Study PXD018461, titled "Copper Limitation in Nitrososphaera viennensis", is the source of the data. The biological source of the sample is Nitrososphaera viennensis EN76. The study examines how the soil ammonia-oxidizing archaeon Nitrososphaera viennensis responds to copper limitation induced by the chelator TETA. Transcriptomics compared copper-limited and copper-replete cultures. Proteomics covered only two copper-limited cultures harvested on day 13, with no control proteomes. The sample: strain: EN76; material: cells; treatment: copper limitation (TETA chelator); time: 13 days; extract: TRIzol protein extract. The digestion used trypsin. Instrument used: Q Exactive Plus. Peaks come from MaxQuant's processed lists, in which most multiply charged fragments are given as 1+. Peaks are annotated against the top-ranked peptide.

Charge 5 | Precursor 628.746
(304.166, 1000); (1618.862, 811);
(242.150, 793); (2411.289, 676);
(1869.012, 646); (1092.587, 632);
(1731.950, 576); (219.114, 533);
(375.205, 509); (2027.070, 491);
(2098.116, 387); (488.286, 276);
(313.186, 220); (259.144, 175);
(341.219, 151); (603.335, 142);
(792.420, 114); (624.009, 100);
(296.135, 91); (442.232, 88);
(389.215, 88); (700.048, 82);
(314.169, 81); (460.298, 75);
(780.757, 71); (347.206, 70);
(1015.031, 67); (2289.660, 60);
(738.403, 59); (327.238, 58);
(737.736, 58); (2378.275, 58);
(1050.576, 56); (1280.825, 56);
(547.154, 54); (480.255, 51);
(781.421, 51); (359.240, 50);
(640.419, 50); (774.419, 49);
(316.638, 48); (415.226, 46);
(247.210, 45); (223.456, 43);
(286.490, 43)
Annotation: 359.24: y3+ +IAR | 1092.59: y9+ | 603.34: y10++ +L | 774.42: y13++ +VNE | 1618.86: y14+ +A | 1731.95: y15+ +I | 1869.01: y16+ +H | 2027.07: y18+ +SA | 2098.12: y19+ +A | 700.05: y19+++ | 737.74: y20+++ +L | 780.76: y21+++ +E | 2411.29: y22+ +A | 304.17: b3+ +GVF | 375.21: b4+ +A | 488.29: b5+ +L | 347.21: a4+ | 219.11: int(FA) | 242.15: int(ALG) | 296.14: int(SAH) | 313.19: int(ALGA) | 314.17: int(LAE) | 389.22: int(FALG)
Ranked matches:
1) GVFALGALAELASAHIAVNELPVRHDEIAR (confidence 99%)
Calculated mass: 3138.6938 Da | Matched intensity: 84% | Backbone bonds with an ion: 15 of 29 | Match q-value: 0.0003 | Precursor neutral mass: 3138.694 Da | Residues the ladder does not order: G1-F3, G6-L8, S13-A14, V18-E20, P22-E27, I28-R30